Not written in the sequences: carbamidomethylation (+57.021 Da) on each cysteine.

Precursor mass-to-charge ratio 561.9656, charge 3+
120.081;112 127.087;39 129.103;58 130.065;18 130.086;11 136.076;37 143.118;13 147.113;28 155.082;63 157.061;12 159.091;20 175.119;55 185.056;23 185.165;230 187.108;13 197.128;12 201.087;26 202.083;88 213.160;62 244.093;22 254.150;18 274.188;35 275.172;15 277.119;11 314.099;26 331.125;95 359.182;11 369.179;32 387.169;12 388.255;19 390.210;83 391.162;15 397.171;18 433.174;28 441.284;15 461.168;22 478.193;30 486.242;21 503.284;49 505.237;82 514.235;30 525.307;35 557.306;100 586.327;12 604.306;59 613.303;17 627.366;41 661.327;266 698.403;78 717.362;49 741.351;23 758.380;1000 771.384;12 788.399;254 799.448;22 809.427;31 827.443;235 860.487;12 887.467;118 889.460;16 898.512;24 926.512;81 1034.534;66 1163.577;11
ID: KLQAWAEVPGVDQSR
ID confidence: very strong, 99%
Chemical formula: C74H118N22O23
Precursor error: +0.6 ppm
Backbone bonds with an ion: 10 of 14
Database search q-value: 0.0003
Protein: Cell division protein ZapD (zapD, A0ABD0BU40)
Species: Enterobacter cloacae
Annotated peaks:
ion	m/z
PG-CO internal	127.087
PG internal	155.082
imm. W	159.091
y1	175.119
VP internal	197.128
AE internal	201.087
DQ internal	244.093
VPG internal	254.150
DQS internal	331.125
PGVD internal	369.179
WAE internal	387.169
y3	390.210
b4	441.284
b9-H2O++	503.284
y4	505.237
y5	604.306
y11-H2O++	613.303
b5	627.366
y6	661.327
b6	698.403
y7-NH3	741.351
y7	758.380
a7	799.448
b7-H2O	809.427
b7	827.443
a8	898.512
b8	926.512

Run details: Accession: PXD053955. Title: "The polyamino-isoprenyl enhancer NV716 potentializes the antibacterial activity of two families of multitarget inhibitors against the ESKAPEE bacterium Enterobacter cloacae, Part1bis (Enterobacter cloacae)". This one is from Enterobacter cloacae. Cells treated overnight with probe plus NV716 were bead-lysed, clicked to desthiobiotin-PEG3-azide and enriched on streptavidin. Proteins ran briefly into a NuPAGE gel and were trypsin digested. LC-MS/MS ran on a Q Exactive Plus with HCD, label-free quantification. Sample details: strain: ATCC 23355; material: cell lysate; extract: streptavidin enrichment of click-labelled proteins. Protein cleavage by trypsin. The instrument used was Q Exactive Plus. Charge deconvolution was applied to those fragments whose charge was readable.